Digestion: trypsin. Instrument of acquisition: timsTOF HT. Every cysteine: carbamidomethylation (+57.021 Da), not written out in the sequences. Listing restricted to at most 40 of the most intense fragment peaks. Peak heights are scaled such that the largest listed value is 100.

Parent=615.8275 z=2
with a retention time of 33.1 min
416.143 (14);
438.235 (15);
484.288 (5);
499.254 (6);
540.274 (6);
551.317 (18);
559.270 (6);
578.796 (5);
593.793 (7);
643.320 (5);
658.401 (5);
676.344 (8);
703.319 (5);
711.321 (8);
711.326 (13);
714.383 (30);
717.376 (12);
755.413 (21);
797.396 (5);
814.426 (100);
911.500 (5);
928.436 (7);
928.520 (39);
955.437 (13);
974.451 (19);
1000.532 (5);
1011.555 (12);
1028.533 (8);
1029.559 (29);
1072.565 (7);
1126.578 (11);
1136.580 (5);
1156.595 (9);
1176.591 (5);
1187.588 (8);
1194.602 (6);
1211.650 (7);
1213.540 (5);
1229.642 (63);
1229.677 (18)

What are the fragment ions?
438.235: y3, 499.254: b5-H2O, 551.317: y4, 714.383: y5, 911.500: y7-NH3, 928.520: y7, 1011.555: y8-H2O, 1029.559: y8

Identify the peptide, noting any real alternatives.
NSTLTYLYQK 99%

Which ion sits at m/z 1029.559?
The peak at m/z 1029.559 is the ion y8, which here means the last 8 residues (TLTYLYQK), charge 1+.

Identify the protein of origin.
Uncharacterized protein (D1632_12115, A0A3M7L8M7), residues 181 to 190 (other genes whose proteins hold it: 1).